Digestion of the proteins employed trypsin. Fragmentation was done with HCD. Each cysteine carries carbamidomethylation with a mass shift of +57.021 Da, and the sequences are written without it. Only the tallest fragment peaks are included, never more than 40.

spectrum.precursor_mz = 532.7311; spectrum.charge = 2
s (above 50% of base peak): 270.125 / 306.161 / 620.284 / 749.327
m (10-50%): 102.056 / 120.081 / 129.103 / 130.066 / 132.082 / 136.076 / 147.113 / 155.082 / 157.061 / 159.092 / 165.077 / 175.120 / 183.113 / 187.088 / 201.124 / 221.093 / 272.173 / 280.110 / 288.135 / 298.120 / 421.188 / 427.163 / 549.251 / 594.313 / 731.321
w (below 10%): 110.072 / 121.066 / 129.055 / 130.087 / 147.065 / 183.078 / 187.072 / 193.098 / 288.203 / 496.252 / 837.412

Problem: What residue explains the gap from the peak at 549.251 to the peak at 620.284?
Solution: The gap is 71.033, which matches alanine (A), residue mass 71.037.

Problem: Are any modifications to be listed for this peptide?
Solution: Negative.

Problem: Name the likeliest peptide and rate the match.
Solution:
  EWEAQDMR [99%]

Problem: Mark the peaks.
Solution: 102.056 (a1+); 159.092 (imm W); 175.120 (y1+); 288.135 (a2+); 298.120 (b2-H2O+); 306.161 (y2+); 421.188 (y3+); 427.163 (b3-H2O+); 549.251 (y4+); 620.284 (y5+); 731.321 (y6-H2O+); 749.327 (y6+)

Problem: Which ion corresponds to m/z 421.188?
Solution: Peak m/z 421.188 -> y3+: the last 3 residues (DMR), charge 1+.

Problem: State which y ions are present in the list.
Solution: y1, y2, y3, y4, y5 and y6.

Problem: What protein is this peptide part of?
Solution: T-cell leukemia translocation-altered gene protein (TCTA, P57738), residues 28 to 35.